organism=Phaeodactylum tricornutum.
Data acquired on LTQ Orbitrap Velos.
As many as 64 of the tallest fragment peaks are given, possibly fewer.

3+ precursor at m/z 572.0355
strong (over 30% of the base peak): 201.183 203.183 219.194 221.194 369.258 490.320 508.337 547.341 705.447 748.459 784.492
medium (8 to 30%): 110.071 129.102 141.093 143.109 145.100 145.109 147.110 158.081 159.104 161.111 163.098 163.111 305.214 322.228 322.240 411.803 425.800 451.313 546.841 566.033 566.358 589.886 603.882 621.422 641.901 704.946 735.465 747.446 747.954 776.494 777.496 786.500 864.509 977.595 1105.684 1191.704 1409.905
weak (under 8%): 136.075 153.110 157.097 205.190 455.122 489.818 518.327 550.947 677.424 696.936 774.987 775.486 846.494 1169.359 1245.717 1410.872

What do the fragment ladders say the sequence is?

The 3+ precursor ion, m/z 572.0355, has neutral mass 1713.085 Da.

y series, read from the C-terminus, beginning at water plus a proton (19.018):
y1 451.313: +432.295 = K(+304.21)
y2 508.337: +57.024 = G
y3 621.422: +113.085 = L/I
y4 735.465: +114.043 = N
y5 864.509: +129.044 = E
y6 977.595: +113.086 = L/I
Mass difference, last y ion to MH+: 736.50 = K(+304.21) with the terminal +304.21

It matches [iTRAQ8plex]-K[iTRAQ8plex]IENIGK[iTRAQ8plex], which is 1713.092 Da by calculation. Telling L from I takes more than these masses.

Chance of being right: 0.99
Assigned peaks: tag ion (305.214), b1++ (369.258), b2++ (425.800), y1 (451.313), b3++ (490.320), y2 (508.337), b4++ (547.341), p-H2O+++ (566.033), p-NH3+++ (566.358), b5++ (603.882), y3 (621.422), y4 (735.465), y5-H2O (846.494), y5 (864.509), y6 (977.595)